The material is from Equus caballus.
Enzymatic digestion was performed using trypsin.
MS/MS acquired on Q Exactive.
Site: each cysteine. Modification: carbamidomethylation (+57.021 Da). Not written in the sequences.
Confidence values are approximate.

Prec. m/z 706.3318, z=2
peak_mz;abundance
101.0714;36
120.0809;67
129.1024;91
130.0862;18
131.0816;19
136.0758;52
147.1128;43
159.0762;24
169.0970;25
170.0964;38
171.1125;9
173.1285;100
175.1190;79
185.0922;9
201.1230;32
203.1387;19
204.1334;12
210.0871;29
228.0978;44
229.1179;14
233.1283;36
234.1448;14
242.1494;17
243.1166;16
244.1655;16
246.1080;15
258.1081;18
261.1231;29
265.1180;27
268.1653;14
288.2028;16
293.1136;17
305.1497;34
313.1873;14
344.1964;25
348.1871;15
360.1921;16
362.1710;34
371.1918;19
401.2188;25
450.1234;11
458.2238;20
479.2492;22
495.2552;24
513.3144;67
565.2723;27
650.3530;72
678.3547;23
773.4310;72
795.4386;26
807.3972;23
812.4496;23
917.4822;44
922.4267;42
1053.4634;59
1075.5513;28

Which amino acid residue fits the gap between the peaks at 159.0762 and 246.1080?
The spacing comes out at 87.0318. That corresponds to serine (S), residue mass 87.0320.

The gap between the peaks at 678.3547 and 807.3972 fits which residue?
That is a gap of 129.0425, so it matches glutamate (E) (residue mass 129.0426).

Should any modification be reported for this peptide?
No modifications to list.

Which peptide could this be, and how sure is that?
ASSIMDELFQDR
Confidence: 99%

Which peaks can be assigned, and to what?
y1	175.1190
y4	565.2723
y5	678.3547
y6	807.3972
y7	922.4267
y8	1053.4634
b2	159.0762
b3	246.1080
b3-H2O	228.0978
a2	131.0816
imm. Q	101.0714
imm. F	120.0809

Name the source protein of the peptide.
Clusterin (CLU, Q29482), residues 182 to 193.

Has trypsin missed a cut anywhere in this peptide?
No site was missed.

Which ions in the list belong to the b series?
b2 and b3.

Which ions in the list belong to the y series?
y1, y4, y5, y6, y7 and y8.